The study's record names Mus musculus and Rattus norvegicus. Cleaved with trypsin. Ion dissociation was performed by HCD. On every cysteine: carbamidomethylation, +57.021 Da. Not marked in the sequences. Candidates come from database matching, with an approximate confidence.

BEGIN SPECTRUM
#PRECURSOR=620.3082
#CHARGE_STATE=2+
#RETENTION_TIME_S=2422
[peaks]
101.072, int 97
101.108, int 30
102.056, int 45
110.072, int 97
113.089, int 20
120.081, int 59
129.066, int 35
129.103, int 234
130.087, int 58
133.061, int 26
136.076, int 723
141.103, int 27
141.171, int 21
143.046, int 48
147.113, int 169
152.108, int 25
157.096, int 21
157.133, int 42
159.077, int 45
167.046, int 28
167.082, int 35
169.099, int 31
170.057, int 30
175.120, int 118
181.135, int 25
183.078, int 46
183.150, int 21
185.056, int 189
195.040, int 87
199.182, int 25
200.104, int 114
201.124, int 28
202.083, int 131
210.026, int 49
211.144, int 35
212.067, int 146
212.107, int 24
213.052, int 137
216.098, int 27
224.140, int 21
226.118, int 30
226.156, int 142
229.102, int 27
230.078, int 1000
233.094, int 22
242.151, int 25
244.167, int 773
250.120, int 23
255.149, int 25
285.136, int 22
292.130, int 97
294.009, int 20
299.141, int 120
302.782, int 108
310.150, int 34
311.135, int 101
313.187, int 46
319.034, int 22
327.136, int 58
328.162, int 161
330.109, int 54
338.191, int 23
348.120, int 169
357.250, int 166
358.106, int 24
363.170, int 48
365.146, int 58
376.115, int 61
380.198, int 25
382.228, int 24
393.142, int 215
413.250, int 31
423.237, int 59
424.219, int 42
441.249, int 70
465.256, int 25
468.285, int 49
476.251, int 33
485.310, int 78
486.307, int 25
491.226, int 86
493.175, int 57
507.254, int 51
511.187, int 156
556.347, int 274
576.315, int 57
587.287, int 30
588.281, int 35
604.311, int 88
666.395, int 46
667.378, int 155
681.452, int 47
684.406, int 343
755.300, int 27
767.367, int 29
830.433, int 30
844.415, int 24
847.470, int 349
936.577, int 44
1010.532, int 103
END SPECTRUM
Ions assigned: 147.113 is y1 +K, 244.167 is y2 +P, 357.250 is y3 +L, 485.310 is y4 +Q, 556.347 is y5 +A, 684.406 is y6 +Q, 847.470 is y7 +Y, 1010.532 is y8 +Y, 230.078 is b2 +DN, 393.142 is b3 +Y, 755.300 is b6 +YQA, 129.103 is y1-H2O, 130.087 is y1-NH3, 226.156 is y2-H2O, 468.285 is y4-NH3, 667.378 is y6-NH3, 212.067 is b2-H2O, 213.052 is b2-NH3, 376.115 is b3-NH3, 202.083 is a2, 365.146 is a3, 183.150 is int LP-CO, 200.104 is int QA, 211.144 is int LP, 242.151 is int QL, 292.130 is int YQ, 299.141 is int YY-CO, 313.187 is int AQL, 327.136 is int YY, 328.162 is int QAQ, 363.170 is int YQA, 441.249 is int QAQL, 491.226 is int YQAQ, 101.072 is imm Q, 101.108 is imm K, 136.076 is imm Y
Top hit: DNYYQAQLPK
Confidence: 0.99
Formula: C56H82N14O18 | Mass error: +7.0 ppm | Cleavages seen: 8 of 9